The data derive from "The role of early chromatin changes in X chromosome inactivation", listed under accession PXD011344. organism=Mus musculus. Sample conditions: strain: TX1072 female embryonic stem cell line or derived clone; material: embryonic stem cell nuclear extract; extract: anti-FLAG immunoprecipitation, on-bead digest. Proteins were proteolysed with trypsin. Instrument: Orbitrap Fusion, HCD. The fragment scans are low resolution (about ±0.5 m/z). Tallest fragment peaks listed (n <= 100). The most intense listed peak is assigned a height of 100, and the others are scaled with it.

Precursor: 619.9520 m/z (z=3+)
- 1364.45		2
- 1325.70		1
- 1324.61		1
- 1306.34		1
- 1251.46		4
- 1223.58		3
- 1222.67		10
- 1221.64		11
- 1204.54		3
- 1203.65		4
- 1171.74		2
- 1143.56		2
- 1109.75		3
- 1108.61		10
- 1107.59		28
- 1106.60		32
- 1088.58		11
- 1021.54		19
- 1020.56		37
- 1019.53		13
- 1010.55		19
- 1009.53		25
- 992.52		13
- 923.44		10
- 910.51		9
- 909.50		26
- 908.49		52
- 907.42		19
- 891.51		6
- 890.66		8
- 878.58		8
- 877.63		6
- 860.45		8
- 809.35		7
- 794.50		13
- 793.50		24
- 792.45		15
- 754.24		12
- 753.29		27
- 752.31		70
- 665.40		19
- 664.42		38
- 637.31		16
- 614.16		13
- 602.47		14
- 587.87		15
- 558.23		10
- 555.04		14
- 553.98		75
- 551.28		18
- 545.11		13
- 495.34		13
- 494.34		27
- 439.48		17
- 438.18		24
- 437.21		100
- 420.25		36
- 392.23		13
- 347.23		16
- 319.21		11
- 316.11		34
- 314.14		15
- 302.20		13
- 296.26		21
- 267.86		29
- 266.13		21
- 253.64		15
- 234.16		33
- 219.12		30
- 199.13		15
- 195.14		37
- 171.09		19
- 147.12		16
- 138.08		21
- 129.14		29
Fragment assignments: {"y1+ +K": 147.12, "y2+ +S": 234.16, "y3+ +I": 347.23, "y4+ +F": 494.34, "y6+ +GI": 664.42, "y7+ +E": 793.50, "y8+ +D": 908.49, "y9+ +T": 1009.53, "y10+ +P": 1106.60, "y10++": 553.98, "y11+ +D": 1221.64, "y12+ +C": 1324.61, "b2+ +GH": 195.14, "b3+ +A": 266.13, "b5+ +GN": 437.21, "b5++": 219.12, "b6++ +P": 267.86, "b7+ +C": 637.31, "b7++": 319.21, "b8+ +D": 752.31, "b13+": 1251.46, "b14+ +I": 1364.45, "y1-H2O+": 129.14, "y9-NH3+": 992.52, "y10-H2O+": 1088.58, "y11-H2O+": 1203.65, "y11-H2O++": 602.47, "b5-NH3+": 420.25, "p-H2O+++": 614.16, "b5+ isotope": 438.18, "y6+ isotope": 665.40, "b8+ isotope": 753.29, "y7+ isotope": 794.50, "y8+ isotope": 909.50, "y9+ isotope": 1010.55, "y10+ isotope": 1107.59, "y11-H2O+ isotope": 1204.54, "y11+ isotope": 1222.67, "y12+ isotope": 1325.70}
ID: GHAGNPCDPTDEGIFISK
Match confidence: secure, 99%
Modifications: none; Theoretical neutral mass: 1856.8363 Da; Precursor mass error: -1.2 ppm; Intensity explained: 67%; Cleavages seen: 15 of 17; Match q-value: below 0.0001; Source protein: Protein scribble homolog (Scrib, Q80U72); Position in protein: 1107-1124; Taxon: Mus musculus